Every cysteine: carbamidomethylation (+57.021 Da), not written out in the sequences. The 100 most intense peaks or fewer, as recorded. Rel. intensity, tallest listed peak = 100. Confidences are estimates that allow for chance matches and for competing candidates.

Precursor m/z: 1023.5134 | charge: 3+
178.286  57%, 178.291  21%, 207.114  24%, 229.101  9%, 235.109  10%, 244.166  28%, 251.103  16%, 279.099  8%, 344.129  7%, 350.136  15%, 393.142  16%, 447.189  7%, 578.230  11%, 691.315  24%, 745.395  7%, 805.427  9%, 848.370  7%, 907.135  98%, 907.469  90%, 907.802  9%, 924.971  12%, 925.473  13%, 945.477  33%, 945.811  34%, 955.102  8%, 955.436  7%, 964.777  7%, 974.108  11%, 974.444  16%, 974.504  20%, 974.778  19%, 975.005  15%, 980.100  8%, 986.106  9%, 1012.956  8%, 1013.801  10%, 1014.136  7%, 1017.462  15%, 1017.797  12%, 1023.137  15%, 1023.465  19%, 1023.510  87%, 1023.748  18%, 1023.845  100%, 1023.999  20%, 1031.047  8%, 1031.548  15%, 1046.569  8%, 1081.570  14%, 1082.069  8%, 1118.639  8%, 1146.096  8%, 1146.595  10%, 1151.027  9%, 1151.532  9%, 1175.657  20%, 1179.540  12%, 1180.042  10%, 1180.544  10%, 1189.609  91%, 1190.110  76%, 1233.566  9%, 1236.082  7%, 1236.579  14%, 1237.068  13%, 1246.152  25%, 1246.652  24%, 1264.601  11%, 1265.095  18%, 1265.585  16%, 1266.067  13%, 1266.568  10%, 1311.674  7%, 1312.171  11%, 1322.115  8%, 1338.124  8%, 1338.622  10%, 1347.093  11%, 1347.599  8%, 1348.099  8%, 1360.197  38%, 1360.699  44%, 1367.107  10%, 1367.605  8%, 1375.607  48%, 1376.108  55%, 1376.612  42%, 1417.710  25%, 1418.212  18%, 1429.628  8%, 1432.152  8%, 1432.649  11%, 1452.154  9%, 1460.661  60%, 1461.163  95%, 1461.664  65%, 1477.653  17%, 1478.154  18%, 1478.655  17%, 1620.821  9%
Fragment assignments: 207.114 (a2); 235.109 (b2); 244.166 (y2); 344.129 (int(DPM)); 350.136 (b3); 447.189 (b4); 578.230 (b5); 691.315 (b6); 745.395 (y14++); 907.135 (y25+++); 907.469 (y25+++ 13C); 907.802 (y25+++ 13C2); 924.971 (y17++); 925.473 (y17++ 13C); 945.477 (y26+++); 945.811 (y26+++ 13C); 974.504 (y18++); 975.005 (y18++ 13C); 1023.510 (p+++); 1023.845 (p+++ 13C); 1031.047 (y19++); 1031.548 (y19++ 13C); 1081.570 (y20++); 1082.069 (y20++ 13C); 1118.639 (y10); 1146.096 (y21++); 1146.595 (y21++ 13C); 1175.657 (y11); 1189.609 (y22++); 1190.110 (y22++ 13C); 1246.152 (y23++); 1246.652 (y23++ 13C); 1311.674 (y24++); 1312.171 (y24++ 13C); 1360.197 (y25++); 1360.699 (y25++ 13C); 1417.710 (y26++); 1418.212 (y26++ 13C); 1620.821 (y15)
Rank 1: SFDPMISETLVEVMNAEGPQLHTNAIPK, probability 99%
Mods: none | Elemental formula: C134H214N34O44S2 | Calculated monoisotopic mass: 3067.4995 Da | Precursor error: +6.2 ppm | Share of listed intensity explained: 52% | Bond coverage: 15 of 27 | Protein: Glutathione reductase (gor, P06715) | Location: 205-232

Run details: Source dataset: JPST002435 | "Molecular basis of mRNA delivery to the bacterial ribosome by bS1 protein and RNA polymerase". Sample: Escherichia coli. The sample: fraction: peptide SEC fraction 6. The digestion used trypsin. Data were collected with HCD fragmentation on Orbitrap Fusion Lumos.